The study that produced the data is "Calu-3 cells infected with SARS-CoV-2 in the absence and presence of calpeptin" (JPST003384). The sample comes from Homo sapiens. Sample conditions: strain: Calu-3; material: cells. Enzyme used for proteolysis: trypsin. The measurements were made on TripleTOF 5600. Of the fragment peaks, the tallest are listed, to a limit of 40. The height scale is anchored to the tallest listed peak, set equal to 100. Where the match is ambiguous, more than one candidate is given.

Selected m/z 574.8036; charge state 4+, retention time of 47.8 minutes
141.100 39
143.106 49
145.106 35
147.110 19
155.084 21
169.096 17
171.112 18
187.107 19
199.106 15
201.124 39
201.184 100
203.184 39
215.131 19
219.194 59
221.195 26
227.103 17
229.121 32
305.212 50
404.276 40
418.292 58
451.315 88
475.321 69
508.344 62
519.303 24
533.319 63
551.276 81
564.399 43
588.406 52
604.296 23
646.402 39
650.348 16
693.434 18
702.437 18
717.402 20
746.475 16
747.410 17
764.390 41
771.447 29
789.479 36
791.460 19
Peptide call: (+304.21)-MDVNVGDIDIEGPEGK(+304.21) (prob. 0.90)
Formula: C84[13C]14H162N24[15N]2O34S
Calculated monoisotopic mass: 2295.1878 Da
Precursor error: -1.1 ppm
Share of listed intensity explained: 25%
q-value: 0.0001
Protein match: Neuroblast differentiation-associated protein AHNAK (AHNAK, Q09666)
Location: 1620-1635
Taxon: Homo sapiens
Precursor neutral mass: 2295.185 Da
Stretches of unproven order: M1-D2, V5-E11, G12-E14
Peak annotations: 305.21 = whole tag, 451.32 = y1, 508.34 = y2, 551.28 = b2, 650.35 = b3, 717.40 = y4-NH3, 764.39 = b4, 791.46 = y5